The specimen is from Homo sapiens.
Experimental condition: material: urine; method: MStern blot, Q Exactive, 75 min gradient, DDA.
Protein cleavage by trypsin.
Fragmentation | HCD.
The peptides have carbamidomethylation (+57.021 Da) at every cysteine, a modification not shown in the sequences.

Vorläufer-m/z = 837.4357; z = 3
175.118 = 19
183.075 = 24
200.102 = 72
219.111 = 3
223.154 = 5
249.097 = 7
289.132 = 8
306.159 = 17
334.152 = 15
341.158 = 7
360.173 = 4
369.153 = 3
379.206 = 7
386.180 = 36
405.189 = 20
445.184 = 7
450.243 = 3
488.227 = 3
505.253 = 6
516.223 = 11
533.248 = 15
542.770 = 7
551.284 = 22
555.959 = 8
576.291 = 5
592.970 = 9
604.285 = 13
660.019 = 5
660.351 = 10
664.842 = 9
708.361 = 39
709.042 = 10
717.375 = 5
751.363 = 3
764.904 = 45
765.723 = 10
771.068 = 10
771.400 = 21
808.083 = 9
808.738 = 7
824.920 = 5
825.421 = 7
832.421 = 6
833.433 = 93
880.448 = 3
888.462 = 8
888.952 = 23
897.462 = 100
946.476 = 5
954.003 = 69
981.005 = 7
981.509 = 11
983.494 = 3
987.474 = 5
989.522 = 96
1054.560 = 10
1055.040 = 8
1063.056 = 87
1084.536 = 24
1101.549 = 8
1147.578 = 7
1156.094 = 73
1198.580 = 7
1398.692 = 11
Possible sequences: {"AQWFAIQHISLNPPRCTIAMR": 0.99}
PTMs: only the fixed ones; Chemical formula: C112H176N34O28S2; Theoretical neutral mass: 2509.2835 Da; Error: +0.7 ppm; Matched intensity: 89%; Bond coverage: 12 of 20; From protein: Eosinophil cationic protein (RNASE3, P12724); Protein positions: 35-55; Organism: Homo sapiens; Observed mass: 2509.285 Da
Interpreted peaks:
| m/z | ion |
|---|---|
| 897.462 | y15++ |
| 989.522 | y17++ |
| 833.433 | y14++ |
| 1063.056 | y18++ |
| 1156.094 | y19++ |
| 200.102 | b2+ |
| 954.003 | y16++ |
| 764.904 | y13++ |
| 708.361 | y12++ |
| 386.180 | b3+ |
| 183.075 | b2-NH3+ |
| 1084.536 | y9-NH3+ |
| 888.952 | y15-NH3++ |
| 551.284 | y9++ |
| 771.400 | y19+++ M+1 |
| 405.189 | internal-WFA |
| 175.118 | y1+ |
| 306.159 | y2+ |
| 334.152 | internal-WF |
| 533.248 | b4+ |
| 604.285 | b5+ |
| 1398.692 | y12-NH3+ |
| 981.509 | y17-NH3++ M+1 |
| 516.223 | b4-NH3+ |
| 771.068 | y19+++ |
| 709.042 | y18+++ |
| 664.842 | y11++ |
| 289.132 | y2-NH3+ |
| 888.462 | y15-H2O++ |
| 1147.578 | y19-NH3++ |
| 542.770 | y9-NH3++ |
| 981.005 | y17-NH3++ |
| 379.206 | internal-IQH |
| 1198.580 | y10-NH3+ |
| 825.421 | y14-NH3++ M+1 |
| 505.253 | a4+ |
| 824.920 | y14-NH3++ |
| 987.474 | y8-NH3+ |
| 576.291 | a5+ |
| 717.375 | b6+ |
| 369.153 | b3-NH3+ |
| 219.111 | internal-FA |
| 450.243 | internal-AIQH |